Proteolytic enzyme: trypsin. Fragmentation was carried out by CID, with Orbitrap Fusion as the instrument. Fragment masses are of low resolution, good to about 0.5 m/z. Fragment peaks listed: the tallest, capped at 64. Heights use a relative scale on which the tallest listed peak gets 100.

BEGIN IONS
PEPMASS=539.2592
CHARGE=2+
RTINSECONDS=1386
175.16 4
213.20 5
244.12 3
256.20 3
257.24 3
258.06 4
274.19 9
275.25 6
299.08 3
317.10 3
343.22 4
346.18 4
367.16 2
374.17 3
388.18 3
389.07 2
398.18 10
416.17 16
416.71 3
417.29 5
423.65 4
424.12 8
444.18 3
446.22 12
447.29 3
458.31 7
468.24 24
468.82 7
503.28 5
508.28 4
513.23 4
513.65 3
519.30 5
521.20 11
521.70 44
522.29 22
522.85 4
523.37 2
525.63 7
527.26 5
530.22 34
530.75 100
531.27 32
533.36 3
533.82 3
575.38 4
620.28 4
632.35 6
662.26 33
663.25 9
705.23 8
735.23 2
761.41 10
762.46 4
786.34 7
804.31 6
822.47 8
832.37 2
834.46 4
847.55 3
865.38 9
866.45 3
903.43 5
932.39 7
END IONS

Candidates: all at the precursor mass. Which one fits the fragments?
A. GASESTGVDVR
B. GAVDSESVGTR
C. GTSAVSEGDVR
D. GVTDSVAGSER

C
Totals of matched b and y ions: 7 for A, 5 for B, 15 for C and 5 for D.

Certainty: very high, 99%
Fragment annotation:
- y1, 175.16
- y2, 274.19
- y4, 446.22
- y6, 662.26
- y7, 761.41
- y8, 832.37
- y8++, 416.71
- b4, 317.10
- b5, 416.17
- b6, 503.28
- b7, 632.35
- b9, 804.31
- b10, 903.43
- y2-H2O, 256.20
- b4-H2O, 299.08
- b5-H2O, 398.18
- b9-H2O, 786.34
- a5, 388.18
- parent-H2O++, 530.22
- y4 isotope, 447.29
- y6 isotope, 663.25
- y7 isotope, 762.46